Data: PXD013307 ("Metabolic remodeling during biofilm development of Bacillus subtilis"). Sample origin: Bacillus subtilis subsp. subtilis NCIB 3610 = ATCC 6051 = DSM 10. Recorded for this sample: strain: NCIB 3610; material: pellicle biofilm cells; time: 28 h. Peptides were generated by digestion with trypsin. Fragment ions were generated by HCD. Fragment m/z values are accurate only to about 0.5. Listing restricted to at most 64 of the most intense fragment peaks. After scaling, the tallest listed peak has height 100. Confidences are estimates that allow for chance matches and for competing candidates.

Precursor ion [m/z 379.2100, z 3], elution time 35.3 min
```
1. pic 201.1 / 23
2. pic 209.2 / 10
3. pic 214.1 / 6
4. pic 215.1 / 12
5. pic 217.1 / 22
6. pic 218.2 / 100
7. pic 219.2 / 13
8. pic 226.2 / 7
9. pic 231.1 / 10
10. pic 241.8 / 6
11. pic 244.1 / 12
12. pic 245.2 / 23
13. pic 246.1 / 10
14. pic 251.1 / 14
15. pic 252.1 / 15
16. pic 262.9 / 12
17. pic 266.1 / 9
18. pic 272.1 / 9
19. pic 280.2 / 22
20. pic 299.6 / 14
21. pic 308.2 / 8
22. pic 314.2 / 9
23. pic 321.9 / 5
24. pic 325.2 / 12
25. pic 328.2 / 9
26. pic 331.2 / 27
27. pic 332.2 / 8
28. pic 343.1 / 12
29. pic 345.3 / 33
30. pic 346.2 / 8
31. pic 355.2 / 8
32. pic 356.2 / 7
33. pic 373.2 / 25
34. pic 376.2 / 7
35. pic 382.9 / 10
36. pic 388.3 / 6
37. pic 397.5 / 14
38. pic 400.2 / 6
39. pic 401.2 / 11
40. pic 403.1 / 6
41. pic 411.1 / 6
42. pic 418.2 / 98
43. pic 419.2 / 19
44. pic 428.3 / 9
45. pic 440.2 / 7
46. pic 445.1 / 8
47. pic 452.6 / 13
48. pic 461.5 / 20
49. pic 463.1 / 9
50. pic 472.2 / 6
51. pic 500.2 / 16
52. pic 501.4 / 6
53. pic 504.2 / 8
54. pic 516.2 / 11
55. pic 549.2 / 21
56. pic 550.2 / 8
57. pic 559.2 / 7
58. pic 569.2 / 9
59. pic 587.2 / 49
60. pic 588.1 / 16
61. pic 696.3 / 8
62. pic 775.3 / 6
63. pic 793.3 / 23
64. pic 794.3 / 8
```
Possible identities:
- DVKPFMSIAK (99%)
Precursor error: -2.2 ppm
Backbone bonds with an ion: 7 of 9
Source protein: Benzaldehyde dehydrogenase YfmT (yfmT, O06478)
Location: 370-379
Species: Bacillus subtilis
Fragment assignments: 215.1 b2, 218.2 y2, 325.2 b3-H2O, 331.2 y3, 343.1 b3, 373.2 precursor-H2O^3, 397.5 y7^2, 400.2 y4-H2O, 401.2 y4-NH3, 403.1 b7^2, 418.2 y4, 419.2 y4 isotope, 440.2 b4, 461.5 y8^2, 549.2 y5, 550.2 y5 isotope, 587.2 b5, 588.1 b5 isotope, 696.3 y6, 793.3 y7, 794.3 y7 isotope